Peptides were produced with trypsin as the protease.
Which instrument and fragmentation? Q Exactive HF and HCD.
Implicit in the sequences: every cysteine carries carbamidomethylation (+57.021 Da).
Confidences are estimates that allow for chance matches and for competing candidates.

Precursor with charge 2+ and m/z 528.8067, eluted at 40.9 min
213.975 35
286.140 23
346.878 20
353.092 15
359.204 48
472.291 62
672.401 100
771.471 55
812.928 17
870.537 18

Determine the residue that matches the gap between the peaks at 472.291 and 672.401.
They sit 200.110 apart, and that matches lysine (K) with lactylation (residue mass 200.116).

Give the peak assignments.
286.140: b3
359.204: y3
472.291: y4
672.401: y5
771.471: y6
870.537: y7

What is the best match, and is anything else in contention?
GEVVK[Lactyl]IPSR
Assignment confidence: 90%
Alternatives: -

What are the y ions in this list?
y3, y4, y5, y6 and y7.

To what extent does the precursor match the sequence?
The computed m/z is 528.8060; the error is therefore +1.3 ppm.

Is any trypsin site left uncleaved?
Zero missed sites.